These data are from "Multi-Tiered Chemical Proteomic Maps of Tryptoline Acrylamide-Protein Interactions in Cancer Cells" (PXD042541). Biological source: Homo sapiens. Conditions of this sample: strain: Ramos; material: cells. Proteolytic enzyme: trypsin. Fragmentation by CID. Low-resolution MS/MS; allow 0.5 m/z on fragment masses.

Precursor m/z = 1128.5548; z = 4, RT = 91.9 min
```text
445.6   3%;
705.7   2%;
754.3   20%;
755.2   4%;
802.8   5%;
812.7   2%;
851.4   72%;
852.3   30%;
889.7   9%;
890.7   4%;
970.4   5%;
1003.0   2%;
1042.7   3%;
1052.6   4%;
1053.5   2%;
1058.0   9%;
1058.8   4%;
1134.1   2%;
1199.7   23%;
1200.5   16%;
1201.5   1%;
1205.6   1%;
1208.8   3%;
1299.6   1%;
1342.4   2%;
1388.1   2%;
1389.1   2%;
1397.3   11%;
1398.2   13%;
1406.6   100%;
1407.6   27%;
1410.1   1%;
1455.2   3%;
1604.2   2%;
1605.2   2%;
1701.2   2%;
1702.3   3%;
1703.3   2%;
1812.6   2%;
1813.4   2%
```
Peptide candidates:
1) [TMTpro]-AAEAAASAYYNPGNPHN[Deamidated]VYMPTSQPPPPPYYPPEDK[TMTpro], 25%
2) [TMTpro]-AAEAAASAYYNPGN[Deamidated]PHNVYMPTSQPPPPPYYPPEDK[TMTpro], 20%
3) [TMTpro]-AAEAAASAYYN[Deamidated]PGNPHNVYMPTSQPPPPPYYPPEDK[TMTpro], 20%
4) anything else, 35%
The doubt is over which residue is modified.
Peak identities (first sequence):
```text
445.6   3% (y5++);
705.7   2% (y9++);
754.3   20% (y10++);
755.2   4% (unassigned);
802.8   5% (y11++);
812.7   2% (unassigned);
851.4   72% (y12++);
852.3   30% (unassigned);
889.7   9% (y5);
890.7   4% (y5 13C);
970.4   5% (unassigned);
1003.0   2% (unassigned);
1042.7   3% (y25+++);
1052.6   4% (unassigned);
1053.5   2% (unassigned);
1058.0   9% (y16++);
1058.8   4% (unassigned);
1134.1   2% (b19++);
1199.7   23% (b20++);
1200.5   16% (unassigned);
1201.5   1% (unassigned);
1205.6   1% (unassigned);
1208.8   3% (unassigned);
1299.6   1% (unassigned);
1342.4   2% (b23++);
1388.1   2% (b11);
1389.1   2% (b11 13C);
1397.3   11% (b24-H2O++);
1398.2   13% (unassigned);
1406.6   100% (b24++);
1407.6   27% (unassigned);
1410.1   1% (unassigned);
1455.2   3% (b25++);
1604.2   2% (unassigned);
1605.2   2% (unassigned);
1701.2   2% (unassigned);
1702.3   3% (unassigned);
1703.3   2% (unassigned);
1812.6   2% (unassigned);
1813.4   2% (unassigned)
```